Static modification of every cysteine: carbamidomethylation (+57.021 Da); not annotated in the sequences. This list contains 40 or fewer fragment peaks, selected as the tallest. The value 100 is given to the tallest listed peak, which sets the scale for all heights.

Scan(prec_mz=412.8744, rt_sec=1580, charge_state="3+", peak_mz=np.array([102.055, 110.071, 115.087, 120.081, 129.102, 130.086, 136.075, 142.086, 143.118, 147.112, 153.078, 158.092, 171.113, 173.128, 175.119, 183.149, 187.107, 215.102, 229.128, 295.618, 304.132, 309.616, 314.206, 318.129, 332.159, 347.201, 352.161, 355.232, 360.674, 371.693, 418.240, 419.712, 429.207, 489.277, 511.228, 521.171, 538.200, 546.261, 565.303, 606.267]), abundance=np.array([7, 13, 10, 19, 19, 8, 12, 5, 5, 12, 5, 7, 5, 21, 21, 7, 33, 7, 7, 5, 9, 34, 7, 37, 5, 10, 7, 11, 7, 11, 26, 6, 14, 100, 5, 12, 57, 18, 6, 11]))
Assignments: immonium H (110.071); y1-NH3 (158.092); y1 (175.119); y2-NH3 (229.128); b7-NH3 2+ (309.616); b7 2+ (318.129); y3 (347.201); y4 (418.240); y5 (489.277); b6-NH3 (521.171); b6 (538.200)
Plausible peptides:
1. GGHDGNPLAATAR: 99%
Intensity explained: 52% | Neutral mass: 1235.601 Da

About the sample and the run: Source species: Marchantia polymorpha. Sample details: run type: fraction series; material: thallus with rhizoids; pooled conditions: Tak-1, Tak-2, Mpfer-1, Mpmri-1; extract: strong cation exchange fractionation; fraction: SCX fraction 8. Proteolysis: trypsin. Fragmentation by HCD; spectra measured on Q Exactive Plus.